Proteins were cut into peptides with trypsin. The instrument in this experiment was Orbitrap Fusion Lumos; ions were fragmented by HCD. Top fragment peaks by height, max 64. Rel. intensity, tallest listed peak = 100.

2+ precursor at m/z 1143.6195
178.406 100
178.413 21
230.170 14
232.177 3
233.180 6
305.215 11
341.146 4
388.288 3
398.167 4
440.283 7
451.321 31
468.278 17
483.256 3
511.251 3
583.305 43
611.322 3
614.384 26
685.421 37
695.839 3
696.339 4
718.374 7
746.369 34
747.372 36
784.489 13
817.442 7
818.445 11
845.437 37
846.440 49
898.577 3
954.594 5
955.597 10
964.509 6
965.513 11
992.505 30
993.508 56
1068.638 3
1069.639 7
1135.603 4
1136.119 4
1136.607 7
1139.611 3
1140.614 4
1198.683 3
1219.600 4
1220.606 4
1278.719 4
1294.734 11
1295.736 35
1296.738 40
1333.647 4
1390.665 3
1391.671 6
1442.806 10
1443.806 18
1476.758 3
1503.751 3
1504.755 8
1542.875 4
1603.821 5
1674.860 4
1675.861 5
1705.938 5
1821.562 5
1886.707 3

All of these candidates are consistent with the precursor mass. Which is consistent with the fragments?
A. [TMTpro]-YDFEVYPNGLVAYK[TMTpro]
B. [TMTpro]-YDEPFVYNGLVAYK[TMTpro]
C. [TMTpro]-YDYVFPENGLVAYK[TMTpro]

[TMTpro]-YDYVFPENGLVAYK[TMTpro], listed as C.

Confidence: very strong
What each peak is: 305.22 cleaved tag; 341.15 internal PEN; 398.17 internal PENG; 440.28 a1; 451.32 y1; 468.28 b1; 511.25 internal PENGL; 583.31 b2; 614.38 y2; 685.42 y3; 718.37 a3; 746.37 b3; 784.49 y4; 817.44 a4; 845.44 b4; 954.59 y6; 964.51 a5; 992.51 b5; 1068.64 y7; 1294.73 y9